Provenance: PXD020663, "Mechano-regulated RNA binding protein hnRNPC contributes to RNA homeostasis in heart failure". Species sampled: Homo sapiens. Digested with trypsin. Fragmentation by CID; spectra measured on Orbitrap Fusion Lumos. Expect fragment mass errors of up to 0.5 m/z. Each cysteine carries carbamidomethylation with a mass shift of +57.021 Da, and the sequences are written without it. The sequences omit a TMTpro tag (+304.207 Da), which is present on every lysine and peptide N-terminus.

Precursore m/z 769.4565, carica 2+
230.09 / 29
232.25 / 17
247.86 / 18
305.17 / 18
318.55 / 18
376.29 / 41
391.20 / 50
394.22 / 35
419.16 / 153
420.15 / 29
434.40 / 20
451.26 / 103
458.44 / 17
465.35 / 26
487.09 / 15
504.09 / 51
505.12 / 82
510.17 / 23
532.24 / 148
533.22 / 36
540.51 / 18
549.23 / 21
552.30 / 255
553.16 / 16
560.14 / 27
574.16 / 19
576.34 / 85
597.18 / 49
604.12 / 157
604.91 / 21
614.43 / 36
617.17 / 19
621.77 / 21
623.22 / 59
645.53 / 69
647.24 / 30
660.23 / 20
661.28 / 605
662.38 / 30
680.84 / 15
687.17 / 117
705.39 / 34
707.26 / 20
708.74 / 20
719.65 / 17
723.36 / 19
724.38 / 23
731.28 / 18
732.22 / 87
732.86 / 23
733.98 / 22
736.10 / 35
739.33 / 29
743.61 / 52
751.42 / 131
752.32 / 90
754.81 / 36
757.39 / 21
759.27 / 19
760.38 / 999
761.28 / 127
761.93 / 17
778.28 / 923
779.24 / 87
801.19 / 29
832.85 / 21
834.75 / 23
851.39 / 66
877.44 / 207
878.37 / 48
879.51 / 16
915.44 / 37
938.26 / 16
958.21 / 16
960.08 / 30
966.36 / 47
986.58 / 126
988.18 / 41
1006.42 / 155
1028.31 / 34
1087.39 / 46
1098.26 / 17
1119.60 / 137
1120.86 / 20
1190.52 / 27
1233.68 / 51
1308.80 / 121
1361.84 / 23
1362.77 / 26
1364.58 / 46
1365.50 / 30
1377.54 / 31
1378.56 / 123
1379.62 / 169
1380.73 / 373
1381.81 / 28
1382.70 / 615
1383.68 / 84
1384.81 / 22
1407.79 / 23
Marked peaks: 451.26 y1 +K, 552.30 y2 +T, 778.28 y4 +PE, 877.44 y5 +V, 1006.42 y6 +E, 1119.60 y7 +I, 419.16 b1 +N, 532.24 b2 +I, 661.28 b3 +E, 986.58 b6 +VPE, 1087.39 b7 +T, 391.20 a1, 420.15 b1 iso1, 533.22 b2 iso1, 553.16 y2 iso1, 662.38 b3 iso1, 779.24 y4 iso1, 878.37 y5 iso1
Leading candidate: NIEVPETK, 0.98
Monoisotopic mass: 1536.9009 Da; Mass error: -1.6 ppm; Share of listed intensity explained: 38%; Cleavages seen: 6 of 7; Source protein: Titin (TTN, Q8WZ42); Residues: 2890-2897; Organism: Homo sapiens; Precursor neutral mass: 1536.898 Da; Stretches of unproven order: P5-E6